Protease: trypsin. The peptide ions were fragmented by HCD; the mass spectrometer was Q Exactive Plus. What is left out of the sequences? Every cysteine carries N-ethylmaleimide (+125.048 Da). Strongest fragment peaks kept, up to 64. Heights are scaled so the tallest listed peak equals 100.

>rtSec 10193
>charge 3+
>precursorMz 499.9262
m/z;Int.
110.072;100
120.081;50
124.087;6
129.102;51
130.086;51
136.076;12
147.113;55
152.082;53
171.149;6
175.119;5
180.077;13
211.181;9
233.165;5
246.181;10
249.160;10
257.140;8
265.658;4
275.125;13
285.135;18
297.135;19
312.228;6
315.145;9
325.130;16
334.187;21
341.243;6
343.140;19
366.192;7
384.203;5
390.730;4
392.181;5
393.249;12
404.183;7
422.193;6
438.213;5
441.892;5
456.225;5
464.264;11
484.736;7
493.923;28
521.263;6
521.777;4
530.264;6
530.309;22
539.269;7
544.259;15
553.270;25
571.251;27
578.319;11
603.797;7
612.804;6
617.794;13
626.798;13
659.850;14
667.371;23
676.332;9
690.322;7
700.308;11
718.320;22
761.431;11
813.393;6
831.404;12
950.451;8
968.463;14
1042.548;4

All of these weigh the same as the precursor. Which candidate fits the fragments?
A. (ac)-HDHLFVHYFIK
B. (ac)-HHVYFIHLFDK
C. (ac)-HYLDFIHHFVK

Answer: C
b and y ion matches: 4 for A, 4 for B and 24 for C.

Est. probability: 0.90
Explained peaks:
  147.113 y1
  246.181 y2
  393.249 y3
  530.309 y4
  265.658 y4++
  667.371 y5
  334.187 y5++
  390.730 y6++
  464.264 y7++
  1042.548 y8
  521.777 y8++
  578.319 y9++
  659.850 y10++
  180.077 b1
  343.140 b2
  456.225 b3
  571.251 b4
  718.320 b5
  831.404 b6
  968.463 b7
  484.736 b7++
  553.270 b8++
  626.798 b9++
  676.332 b10++
  129.102 y1-H2O
  130.086 y1-NH3
  325.130 b2-H2O
  438.213 b3-H2O
  700.308 b5-H2O
  813.393 b6-H2O
  950.451 b7-H2O
  544.259 b8-H2O++
  617.794 b9-H2O++
  152.082 a1
  315.145 a2
  690.322 a5
  493.923 p-H2O+++
  257.140 internal HF-CO
  275.125 internal HH
  285.135 internal HF
  384.203 internal HFV
  392.181 internal YLD
  422.193 internal HHF
  521.263 internal HHFV
  110.072 imm(H)
  120.081 imm(F)
  136.076 imm(Y)